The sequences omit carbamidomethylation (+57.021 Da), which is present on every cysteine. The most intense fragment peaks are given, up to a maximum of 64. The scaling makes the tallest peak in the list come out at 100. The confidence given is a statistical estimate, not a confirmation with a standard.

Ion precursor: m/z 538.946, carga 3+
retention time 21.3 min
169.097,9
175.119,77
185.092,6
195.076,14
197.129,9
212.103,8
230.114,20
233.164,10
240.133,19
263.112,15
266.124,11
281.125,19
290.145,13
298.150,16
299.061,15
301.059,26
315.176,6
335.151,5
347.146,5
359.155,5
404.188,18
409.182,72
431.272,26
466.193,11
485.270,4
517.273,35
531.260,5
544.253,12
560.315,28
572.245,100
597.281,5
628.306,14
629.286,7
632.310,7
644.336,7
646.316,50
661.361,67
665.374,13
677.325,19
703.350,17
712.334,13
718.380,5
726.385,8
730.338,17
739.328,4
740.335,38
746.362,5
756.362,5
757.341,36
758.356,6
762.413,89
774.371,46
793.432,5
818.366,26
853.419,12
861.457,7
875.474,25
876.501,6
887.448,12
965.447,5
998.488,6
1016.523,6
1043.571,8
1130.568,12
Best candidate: [Acetyl]-THQYPALTTEQKR [0.99]
Modifications: acetylation on the N-terminus
Molecular formula: C70H111N21O23
Monoisotopic mass: 1613.8162 Da
Matched intensity: 48%
Bond coverage: 10 of 12
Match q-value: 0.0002
Observed mass: 1613.816 Da
Residues the ladder does not order: T1-H2, Q11-K12
Peak assignments:
169.097,9 "internal PA"
175.119,77 "y1"
185.092,6 "unknown"
195.076,14 "unknown"
197.129,9 "unknown"
212.103,8 "unknown"
230.114,20 "unknown"
233.164,10 "unknown"
240.133,19 "unknown"
263.112,15 "b2-H2O"
266.124,11 "internal HQ"
281.125,19 "b2"
290.145,13 "unknown"
298.150,16 "unknown"
299.061,15 "unknown"
301.059,26 "unknown"
315.176,6 "unknown"
335.151,5 "b5++"
347.146,5 "unknown"
359.155,5 "unknown"
404.188,18 "unknown"
409.182,72 "b3"
431.272,26 "y3"
466.193,11 "unknown"
485.270,4 "unknown"
517.273,35 "unknown"
531.260,5 "unknown"
544.253,12 "a4"
560.315,28 "y4"
572.245,100 "b4"
597.281,5 "unknown"
628.306,14 "unknown"
629.286,7 "unknown"
632.310,7 "unknown"
644.336,7 "y5-NH3"
646.316,50 "unknown"
661.361,67 "y5"
665.374,13 "unknown"
677.325,19 "unknown"
703.350,17 "unknown"
712.334,13 "unknown"
718.380,5 "unknown"
726.385,8 "unknown"
730.338,17 "unknown"
739.328,4 "unknown"
740.335,38 "b6"
746.362,5 "unknown"
756.362,5 "unknown"
757.341,36 "unknown"
758.356,6 "unknown"
762.413,89 "y6"
774.371,46 "unknown"
793.432,5 "unknown"
818.366,26 "unknown"
853.419,12 "b7"
861.457,7 "unknown"
875.474,25 "unknown"
876.501,6 "unknown"
887.448,12 "unknown"
965.447,5 "unknown"
998.488,6 "unknown"
1016.523,6 "unknown"
1043.571,8 "unknown"
1130.568,12 "unknown"
Further peaks fit a co-eluting peptide: TQEKDQLQELNDR, 3+, precursor 539.60. Ions: b2 = 230.11 | y2 = 290.15 | b3 = 359.16 | y3 = 404.19 | y4 = 517.27 | y5 = 646.32 | b6 = 730.34 | y6 = 774.37

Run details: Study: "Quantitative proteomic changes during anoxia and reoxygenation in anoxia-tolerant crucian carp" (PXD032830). The sample: organism: Carassius carassius. Enzyme: trypsin. The instrument was Q Exactive.